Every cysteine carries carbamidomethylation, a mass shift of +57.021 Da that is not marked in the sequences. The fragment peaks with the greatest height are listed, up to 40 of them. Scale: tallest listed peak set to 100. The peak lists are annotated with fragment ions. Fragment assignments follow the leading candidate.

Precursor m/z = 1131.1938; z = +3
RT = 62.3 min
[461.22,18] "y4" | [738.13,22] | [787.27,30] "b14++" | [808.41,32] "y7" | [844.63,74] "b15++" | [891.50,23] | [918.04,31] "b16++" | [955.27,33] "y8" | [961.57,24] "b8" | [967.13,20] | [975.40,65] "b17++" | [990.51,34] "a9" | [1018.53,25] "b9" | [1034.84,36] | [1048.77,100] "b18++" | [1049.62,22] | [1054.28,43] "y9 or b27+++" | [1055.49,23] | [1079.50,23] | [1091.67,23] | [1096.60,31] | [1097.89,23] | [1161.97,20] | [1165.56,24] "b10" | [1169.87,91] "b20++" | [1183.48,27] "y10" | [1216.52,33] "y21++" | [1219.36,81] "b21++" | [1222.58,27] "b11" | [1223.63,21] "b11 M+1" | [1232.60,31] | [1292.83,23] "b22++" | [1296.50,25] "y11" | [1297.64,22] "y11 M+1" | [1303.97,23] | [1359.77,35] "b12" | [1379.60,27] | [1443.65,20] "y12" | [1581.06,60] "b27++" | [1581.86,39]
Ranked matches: {"GRFPLYNLGFGHNVDFNFLEVM[Oxidation]SMENN[Deamidated]GR": "90%"}
PTMs: oxidation on M22 and deamidation on N27
Formula: C151H219N41O45S2
Theoretical neutral mass: 3390.5550 Da
Intensity explained: 72%
Protein's organism: Homo sapiens
Neutral mass: 3390.560 Da
Stretches of unproven order: G1-L8, N13-V14, S23-E25, N26-N27, G28-R29

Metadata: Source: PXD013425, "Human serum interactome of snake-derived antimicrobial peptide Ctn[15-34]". The origin of the sample is Homo sapiens. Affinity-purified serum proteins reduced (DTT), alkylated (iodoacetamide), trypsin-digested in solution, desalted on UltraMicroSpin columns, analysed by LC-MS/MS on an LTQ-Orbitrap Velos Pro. Cleaved with trypsin. Acquired on LTQ Orbitrap Velos with CID. MS2 resolution: low (0.5 m/z tolerance).